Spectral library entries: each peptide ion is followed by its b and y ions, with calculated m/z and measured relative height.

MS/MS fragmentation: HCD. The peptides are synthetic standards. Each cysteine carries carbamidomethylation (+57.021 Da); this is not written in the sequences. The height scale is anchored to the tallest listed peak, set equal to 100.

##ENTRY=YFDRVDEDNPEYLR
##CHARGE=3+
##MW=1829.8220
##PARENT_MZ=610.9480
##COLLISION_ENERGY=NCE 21
(175.119, 3) = y1+ / (288.203, 3) = y2+ / (311.139, 9) = b2+ / (339.184, 100) = y5++ / (396.206, 9) = y6++
(398.685, 5) = b6++ / (451.266, 15) = y3+ / (453.719, 2) = y7++ / (463.206, 4) = b7++ / (520.720, 15) = b8++
(577.741, 36) = b9++ / (580.309, 13) = y4+ / (582.267, 1) = b4+ / (626.267, 3) = b10++ / (677.362, 72) = y5+
(681.336, 2) = b5+ / (690.789, 5) = b11++ / (703.339, 2) = y11++ / (760.852, 31) = y12++ / (791.405, 7) = y6+
(796.362, 4) = b6+ / (834.387, 10) = y13++ / (906.432, 3) = y7+ / (925.405, 5) = b7+ / (1040.432, 15) = b8+
(1154.475, 30) = b9+

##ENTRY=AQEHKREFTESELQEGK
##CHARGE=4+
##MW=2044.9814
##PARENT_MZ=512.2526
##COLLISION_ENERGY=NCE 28
(147.113, 4) = y1+ / (200.103, 7) = b2+ / (204.134, 16) = y2+ / (231.121, 3) = y4++ / (287.663, 12) = y5++
(329.146, 1) = b3+ / (333.177, 20) = y3+ / (376.525, 2) = b9+++ / (395.701, 3) = y7++ / (419.539, 6) = b10+++
(448.549, 6) = b11+++ / (461.235, 41) = y4+ / (466.204, 3) = b4+ / (491.564, 3) = b12+++ / (513.759, 3) = b8++
(529.258, 2) = b13+++ / (564.283, 16) = b9++ / (573.288, 2) = y14+++ / (574.320, 46) = y5+ / (584.280, 1) = y10++
(594.299, 1) = b5+ / (616.302, 2) = y15+++ / (628.805, 48) = b10++ / (672.321, 42) = b11++ / (703.362, 10) = y6+
(736.842, 100) = b12++ / (790.394, 9) = y7+ / (793.384, 13) = b13++ / (857.413, 2) = b14++

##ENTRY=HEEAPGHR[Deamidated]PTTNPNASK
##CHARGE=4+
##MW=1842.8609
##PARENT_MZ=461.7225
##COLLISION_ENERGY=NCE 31
(147.113, 17) = y1+ / (234.145, 15) = y2+ / (258.642, 63) = y5++ / (267.109, 24) = b2+ / (305.182, 22) = y3+
(315.664, 1) = y6++ / (379.664, 13) = b7++ / (396.151, 20) = b3+ / (419.225, 27) = y4+ / (458.207, 28) = b8++
(465.238, 2) = y9++ / (467.188, 33) = b4+ / (506.733, 4) = b9++ / (516.278, 100) = y5+ / (557.257, 9) = b10++
(607.781, 2) = b11++ / (621.263, 10) = b6+ / (630.321, 12) = y6+ / (664.803, 6) = b12++ / (731.368, 4) = y7+
(758.322, 10) = b7+ / (915.407, 9) = b8+

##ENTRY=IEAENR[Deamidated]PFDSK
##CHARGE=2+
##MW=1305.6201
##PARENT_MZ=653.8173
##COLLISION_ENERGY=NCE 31
(147.113, 4) = y1+ / (234.145, 24) = y2+ / (243.134, 63) = b2+ / (314.171, 14) = b3+ / (349.172, 11) = y3+
(432.714, 2) = y7++ / (443.214, 6) = b4+ / (496.240, 5) = y4+ / (497.235, 1) = y8++ / (532.754, 2) = y9++
(557.257, 3) = b5+ / (593.293, 100) = y5+ / (714.342, 2) = b6+ / (750.378, 4) = y6+ / (864.421, 11) = y7+
(993.464, 7) = y8+ / (1064.501, 23) = y9+ / (1193.543, 4) = y10+

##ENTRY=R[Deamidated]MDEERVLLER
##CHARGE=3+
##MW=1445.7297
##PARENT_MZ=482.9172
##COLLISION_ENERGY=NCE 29
(175.119, 4) = y1+ / (304.162, 1) = y2+ / (393.253, 4) = y6++ / (417.246, 6) = y3+ / (457.775, 15) = y7++
(522.296, 20) = y8++ / (530.330, 3) = y4+ / (579.809, 100) = y9++ / (629.398, 1) = y5+ / (645.330, 35) = y10++

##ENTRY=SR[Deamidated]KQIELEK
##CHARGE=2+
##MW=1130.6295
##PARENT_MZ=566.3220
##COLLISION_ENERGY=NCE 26
(147.113, 17) = y1+ / (245.124, 19) = b2+ / (276.155, 10) = y2+ / (373.219, 2) = b3+ / (389.239, 12) = y3+
(444.263, 35) = y7++ / (501.278, 4) = b4+ / (518.282, 13) = y4+ / (522.806, 5) = y8++ / (614.362, 3) = b5+
(631.366, 10) = y5+ / (743.405, 6) = b6+ / (759.425, 30) = y6+ / (856.489, 3) = b7+ / (887.520, 100) = y7+
(985.531, 5) = b8+

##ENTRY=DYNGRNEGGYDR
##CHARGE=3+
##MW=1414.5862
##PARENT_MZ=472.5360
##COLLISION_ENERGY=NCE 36
(175.119, 50) = y1+ / (227.108, 2) = y3++ / (279.098, 8) = b2+ / (290.146, 11) = y2+ / (393.140, 2) = b3+
(453.209, 7) = y3+ / (483.723, 2) = y8++ / (510.231, 14) = y4+ / (512.234, 39) = y9++ / (567.252, 34) = y5+
(569.255, 100) = y10++ / (606.263, 1) = b5+ / (650.787, 3) = y11++ / (696.295, 7) = y6+ / (810.338, 11) = y7+
(849.349, 4) = b7+ / (963.391, 10) = b9+

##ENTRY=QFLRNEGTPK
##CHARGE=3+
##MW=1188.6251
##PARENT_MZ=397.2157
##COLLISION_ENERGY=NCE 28
(122.586, 1) = y2++ / (147.113, 33) = y1+ / (244.166, 100) = y2+ / (345.213, 7) = y3+ / (401.214, 43) = y7++
(402.235, 11) = y4+ / (457.756, 42) = y8++ / (522.267, 24) = b9++ / (531.277, 21) = y5+ / (545.319, 3) = b4+
(645.320, 7) = y6+

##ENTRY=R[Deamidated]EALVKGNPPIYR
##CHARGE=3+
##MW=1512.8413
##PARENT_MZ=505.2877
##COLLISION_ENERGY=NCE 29
(175.119, 5) = y1+ / (274.663, 5) = y4++ / (287.135, 2) = b2+ / (323.190, 58) = y5++ / (338.182, 4) = y2+
(358.172, 1) = b3+ / (451.266, 9) = y3+ / (472.769, 32) = y8++ / (522.303, 31) = y9++ / (548.319, 47) = y4+
(578.846, 31) = y10++ / (614.364, 100) = y11++ / (645.372, 45) = y5+ / (670.372, 2) = b12++ / (678.885, 22) = y12++
(759.415, 6) = y6+ / (816.436, 31) = y7+ / (944.531, 9) = y8+ / (1043.600, 1) = y9+

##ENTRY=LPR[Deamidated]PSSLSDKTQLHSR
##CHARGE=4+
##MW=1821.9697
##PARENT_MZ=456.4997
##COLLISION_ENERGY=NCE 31
(175.119, 8) = y1+ / (200.109, 8) = y3++ / (211.144, 6) = b2+ / (256.651, 1) = y4++ / (262.151, 23) = y2+
(290.503, 3) = y7+++ / (328.846, 4) = y8+++ / (357.856, 18) = y9+++ / (368.229, 17) = b3+ / (371.204, 12) = y6++
(395.551, 6) = y10+++ / (399.210, 38) = y3+ / (424.562, 1) = y11+++ / (435.251, 35) = y7++ / (453.572, 1) = y12+++
(485.923, 94) = y13+++ / (492.765, 24) = y8++ / (512.294, 24) = y4+ / (536.281, 100) = y9++ / (538.285, 1) = y14+++
(550.293, 2) = b15+++ / (552.314, 3) = b5+ / (570.636, 5) = y15+++ / (592.823, 18) = y10++ / (636.339, 31) = y11++
(639.346, 15) = b6+ / (640.353, 29) = y5+ / (679.855, 43) = y12++ / (728.381, 72) = y13++ / (741.400, 38) = y6+
(752.430, 1) = b7+ / (869.495, 6) = y7+ / (984.522, 4) = y8+ / (1071.554, 6) = y9+

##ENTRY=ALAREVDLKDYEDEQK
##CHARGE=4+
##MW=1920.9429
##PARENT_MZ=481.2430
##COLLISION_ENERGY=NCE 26
(147.113, 2) = y1+ / (185.128, 9) = b2+ / (275.171, 3) = y2+ / (404.214, 2) = y3+ / (519.241, 6) = y4+
(527.738, 4) = y8++ / (541.309, 2) = b5+ / (556.269, 2) = y13+++ / (579.948, 100) = y14+++ / (584.280, 29) = y9++
(617.643, 27) = y15+++ / (637.841, 1) = b11++ / (641.794, 7) = y10++ / (648.284, 2) = y5+ / (691.328, 1) = y11++
(811.347, 3) = y6+ / (926.374, 8) = y7+

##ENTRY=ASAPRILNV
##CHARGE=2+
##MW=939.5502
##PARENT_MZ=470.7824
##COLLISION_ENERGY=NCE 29
(118.086, 20) = y1+ / (159.076, 29) = b2+ / (232.129, 19) = y2+ / (356.229, 10) = y6++ / (709.436, 39) = b7+
(711.451, 100) = y6+ / (782.488, 49) = y7+ / (823.478, 35) = b8+ / (869.520, 9) = y8+

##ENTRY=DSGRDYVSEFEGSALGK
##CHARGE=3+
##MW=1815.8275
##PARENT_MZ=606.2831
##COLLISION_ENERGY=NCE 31
(147.113, 5) = y1+ / (203.066, 3) = b2+ / (204.134, 30) = y2+ / (317.218, 18) = y3+ / (347.643, 6) = b6++
(388.255, 10) = y4+ / (397.177, 7) = b7++ / (404.714, 14) = y8++ / (416.189, 4) = b4+ / (440.693, 7) = b8++
(475.287, 11) = y5+ / (505.215, 4) = b9++ / (531.216, 10) = b5+ / (532.309, 100) = y6+ / (661.352, 73) = y7+
(694.279, 57) = b6+ / (793.348, 61) = b7+ / (807.892, 4) = y15++ / (808.420, 70) = y8+ / (880.380, 24) = b8+
(937.463, 14) = y9+ / (1009.422, 81) = b9+ / (1024.495, 31) = y10+ / (1156.491, 11) = b10+